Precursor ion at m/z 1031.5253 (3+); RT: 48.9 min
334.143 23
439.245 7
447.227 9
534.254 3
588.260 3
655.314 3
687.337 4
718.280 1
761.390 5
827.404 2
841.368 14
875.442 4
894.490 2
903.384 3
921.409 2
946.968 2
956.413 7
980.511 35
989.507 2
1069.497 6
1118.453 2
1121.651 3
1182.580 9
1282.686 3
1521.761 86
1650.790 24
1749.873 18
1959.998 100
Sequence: [Formyl]-YAAISQDSGLVPIVEPEILLDGEHDIDR (0.40)
Identified fragments:
- 334.143: b3
- 447.227: b4
- 534.254: b5
- 655.314: y5
- 761.390: y13++
- 875.442: y15++
- 903.384: b9-H2O
- 921.409: b9
- 956.413: y8
- 980.511: y17++
- 1069.497: y9
- 1182.580: y10
- 1521.761: y13
- 1650.790: y14
- 1749.873: y15
- 1959.998: y17

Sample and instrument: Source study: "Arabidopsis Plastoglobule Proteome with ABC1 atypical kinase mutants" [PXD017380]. The biological material was derived from Arabidopsis thaliana. Conditions of this sample: strain: Col-0; time: 2.5 weeks growth; medium: soil, 16 hour photoperiod. Enzyme: trypsin. MS/MS acquired on Q Exactive.